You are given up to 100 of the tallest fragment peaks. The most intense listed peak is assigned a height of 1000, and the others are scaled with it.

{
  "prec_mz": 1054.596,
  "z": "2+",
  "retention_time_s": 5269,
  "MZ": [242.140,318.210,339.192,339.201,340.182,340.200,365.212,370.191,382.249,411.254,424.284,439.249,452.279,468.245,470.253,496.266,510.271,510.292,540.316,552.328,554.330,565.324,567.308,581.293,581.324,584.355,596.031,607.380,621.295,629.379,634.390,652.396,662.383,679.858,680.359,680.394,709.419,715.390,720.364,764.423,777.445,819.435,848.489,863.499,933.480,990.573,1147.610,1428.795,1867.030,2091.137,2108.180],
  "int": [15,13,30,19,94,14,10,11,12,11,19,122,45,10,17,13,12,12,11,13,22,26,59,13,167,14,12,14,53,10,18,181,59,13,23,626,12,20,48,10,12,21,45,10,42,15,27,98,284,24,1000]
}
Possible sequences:
  AGLPIEVPAITINVVC(+57.02)GSGLK [near certain, 99%]
Calculated monoisotopic mass: 2107.1711 Da; Backbone bonds with an ion: 13 of 20; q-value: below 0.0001; Precursor neutral mass: 2107.177 Da; Order not shown by the fragments: A1-G2, T11-I12, C16-K21
Annotation: 339.20 is b4, 452.28 is b5, 581.32 is b6, 621.30 is y6, 652.40 is a7, 662.38 is b7-H2O, 680.39 is b7, 720.36 is y7, 764.42 is y15++, 777.45 is b8, 819.44 is y8, 848.49 is b9, 933.48 is y9, 990.57 is y19++, 1147.61 is y11, 1428.80 is y14, 1867.03 is y18, 2108.18 is precursor

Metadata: Proteins were cut into peptides with trypsin.